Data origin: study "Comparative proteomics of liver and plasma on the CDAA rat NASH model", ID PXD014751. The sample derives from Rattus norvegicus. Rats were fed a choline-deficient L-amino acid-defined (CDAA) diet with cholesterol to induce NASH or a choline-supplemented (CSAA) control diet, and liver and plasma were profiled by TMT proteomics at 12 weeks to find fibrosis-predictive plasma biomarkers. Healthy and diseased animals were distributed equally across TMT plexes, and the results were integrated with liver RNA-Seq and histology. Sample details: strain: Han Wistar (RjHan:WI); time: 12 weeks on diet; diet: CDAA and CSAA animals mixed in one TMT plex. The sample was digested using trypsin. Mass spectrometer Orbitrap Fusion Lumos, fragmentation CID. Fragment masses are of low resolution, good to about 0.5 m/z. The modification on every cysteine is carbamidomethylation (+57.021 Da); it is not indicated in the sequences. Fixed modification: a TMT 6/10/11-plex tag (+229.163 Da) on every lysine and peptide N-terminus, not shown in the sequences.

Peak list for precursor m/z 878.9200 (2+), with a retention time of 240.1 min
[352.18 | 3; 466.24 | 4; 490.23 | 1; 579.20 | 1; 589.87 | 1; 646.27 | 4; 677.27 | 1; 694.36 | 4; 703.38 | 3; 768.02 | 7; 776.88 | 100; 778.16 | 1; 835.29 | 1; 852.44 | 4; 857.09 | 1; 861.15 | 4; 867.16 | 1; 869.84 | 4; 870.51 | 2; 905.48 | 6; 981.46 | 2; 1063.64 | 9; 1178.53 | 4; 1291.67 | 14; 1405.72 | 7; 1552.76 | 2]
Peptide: VFNDAEGTDINFW
How sure: 99%
Modifications: only the fixed ones | Theoretical neutral mass: 1755.8307 Da | Protein match: Carboxypeptidase Q (Cpq, Q6IRK9) | Taxon: Rattus norvegicus | Precursor neutral mass: 1755.825 Da | Peptide ends: one end was not made by the enzyme | Order taken from the database: V1-A5, G7-T8
Labelled peaks: [(352.18, "y2"), (466.24, "y3"), (694.36, "y5"), (852.44, "y7"), (981.46, "y8"), (905.48, "b6"), (1063.64, "b8"), (1178.53, "b9"), (1291.67, "b10"), (1405.72, "b11"), (1552.76, "b12"), (869.84, "parent-H2O++")]